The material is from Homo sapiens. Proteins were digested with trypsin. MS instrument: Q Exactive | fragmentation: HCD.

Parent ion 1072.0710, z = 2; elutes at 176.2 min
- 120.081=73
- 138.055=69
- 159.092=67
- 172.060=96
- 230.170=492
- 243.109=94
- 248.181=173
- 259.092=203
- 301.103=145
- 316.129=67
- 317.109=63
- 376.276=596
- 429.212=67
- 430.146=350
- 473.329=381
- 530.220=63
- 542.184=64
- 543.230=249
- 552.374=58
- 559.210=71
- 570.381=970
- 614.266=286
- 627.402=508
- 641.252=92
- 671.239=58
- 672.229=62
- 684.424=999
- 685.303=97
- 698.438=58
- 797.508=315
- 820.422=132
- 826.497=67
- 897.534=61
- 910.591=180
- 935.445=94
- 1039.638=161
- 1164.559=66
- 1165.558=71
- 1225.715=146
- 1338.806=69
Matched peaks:
120.081	imm(F)
159.092	imm(W)
230.170	intact tag
243.109	NQ internal
316.129	WE internal
317.109	SND internal
376.276	y1
429.212	LWE internal
473.329	y2
530.220	b5
552.374	y3-H2O
570.381	y3
627.402	y4
641.252	b6-NH3
684.424	y5
797.508	y6
910.591	y7
1039.638	y8
1225.715	y9
1338.806	y10
Possible sequences:
  VSNDNQFLWELIGGPPK(+229.16) (secure, 99%)
Chemical formula: C96[13C]4H152N23[15N]O28 | Theoretical neutral mass: 2142.1312 Da | Intensity explained: 69% | Bonds covered: 11 of 16 | From protein: Thrombospondin-2 (THBS2, P35442) | Residues: 297-313 | Species: Homo sapiens